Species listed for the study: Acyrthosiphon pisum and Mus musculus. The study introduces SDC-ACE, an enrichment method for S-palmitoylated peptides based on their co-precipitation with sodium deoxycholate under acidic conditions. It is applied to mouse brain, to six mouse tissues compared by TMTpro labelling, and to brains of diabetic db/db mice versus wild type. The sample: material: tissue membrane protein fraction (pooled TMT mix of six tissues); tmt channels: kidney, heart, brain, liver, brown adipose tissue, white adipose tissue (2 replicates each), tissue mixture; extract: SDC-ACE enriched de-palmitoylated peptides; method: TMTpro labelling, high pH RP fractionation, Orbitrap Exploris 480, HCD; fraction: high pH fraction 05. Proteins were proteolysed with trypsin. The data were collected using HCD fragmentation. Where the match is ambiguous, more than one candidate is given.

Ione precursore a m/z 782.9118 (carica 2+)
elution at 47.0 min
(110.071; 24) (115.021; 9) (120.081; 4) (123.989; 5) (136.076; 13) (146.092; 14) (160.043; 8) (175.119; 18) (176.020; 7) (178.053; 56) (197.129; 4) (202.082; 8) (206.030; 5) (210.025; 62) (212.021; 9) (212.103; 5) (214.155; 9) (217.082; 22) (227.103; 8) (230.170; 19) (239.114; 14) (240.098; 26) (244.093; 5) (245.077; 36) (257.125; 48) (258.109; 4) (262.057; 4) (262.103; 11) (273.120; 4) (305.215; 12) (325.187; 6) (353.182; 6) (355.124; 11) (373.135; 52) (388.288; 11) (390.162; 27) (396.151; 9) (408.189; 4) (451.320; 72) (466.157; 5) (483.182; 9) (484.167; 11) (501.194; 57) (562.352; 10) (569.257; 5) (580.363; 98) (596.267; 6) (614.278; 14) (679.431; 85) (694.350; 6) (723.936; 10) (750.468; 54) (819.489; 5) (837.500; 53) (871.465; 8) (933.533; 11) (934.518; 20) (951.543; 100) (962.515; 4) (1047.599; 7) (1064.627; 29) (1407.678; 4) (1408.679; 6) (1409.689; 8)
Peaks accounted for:
451.320,y1+ +K[TMTpro]
580.363,y2+ +E
679.431,y3+ +V
750.468,y4+ +A
837.500,y5+ +S
951.543,y6+ +N
1064.627,y7+ +I
245.077,b2+ +DE
373.135,b3+ +Q
501.194,b4+ +Q
614.278,b5+ +I
562.352,y2-H2O+
819.489,y5-H2O+
933.533,y6-H2O+
934.518,y6-NH3+
1047.599,y7-NH3+
355.124,b3-H2O+
483.182,b4-H2O+
484.167,b4-NH3+
596.267,b5-H2O+
217.082,a2+
202.082,int NS
240.098,int EQ-H2O
257.125,int QQ
258.109,int EQ
273.120,int NSA
305.215,intact tag
Sequence: DEQQINSAVEK[TMTpro]
Est. probability: 99%
Other candidates: -
Monoisotopic mass: 1563.8065 Da
Explained intensity: 67%
Bond coverage: 9 of 10
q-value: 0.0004
Neutral mass: 1563.809 Da